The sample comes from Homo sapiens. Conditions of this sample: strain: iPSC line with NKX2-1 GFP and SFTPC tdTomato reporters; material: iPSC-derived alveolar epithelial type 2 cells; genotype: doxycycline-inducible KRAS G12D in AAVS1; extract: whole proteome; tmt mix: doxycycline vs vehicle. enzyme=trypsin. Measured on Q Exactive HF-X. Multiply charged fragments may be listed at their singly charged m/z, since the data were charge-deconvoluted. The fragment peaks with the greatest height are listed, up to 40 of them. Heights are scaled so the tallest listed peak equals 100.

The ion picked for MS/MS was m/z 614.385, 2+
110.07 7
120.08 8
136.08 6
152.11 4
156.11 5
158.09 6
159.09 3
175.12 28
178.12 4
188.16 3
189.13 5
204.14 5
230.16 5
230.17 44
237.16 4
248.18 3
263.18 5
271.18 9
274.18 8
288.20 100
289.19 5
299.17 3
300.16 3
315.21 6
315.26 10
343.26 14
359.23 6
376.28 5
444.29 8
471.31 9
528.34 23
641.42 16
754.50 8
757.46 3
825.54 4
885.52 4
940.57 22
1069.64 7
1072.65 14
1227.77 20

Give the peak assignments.
y1 +R (175.12), y2 +L (288.20), y7 (757.46), y8 +Q (885.52), b1 +[TMT6plex]-L (343.26), b2 +Q (471.31), b3 +G (528.34), b4 +I (641.42), b5 +L (754.50), b6 +A (825.54), b7 +D (940.57), y1-17 (158.09), y2-17 (271.18), a1 (315.26), precursor (1227.77), internal-QGI (299.17), internal-LAD (300.16), intact tag (230.17)

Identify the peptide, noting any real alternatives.
  [TMT6plex]-LQGILADLR	almost certain

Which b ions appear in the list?
b1, b2, b3, b4, b5, b6 and b7.

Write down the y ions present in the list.
y1, y2, y7 and y8.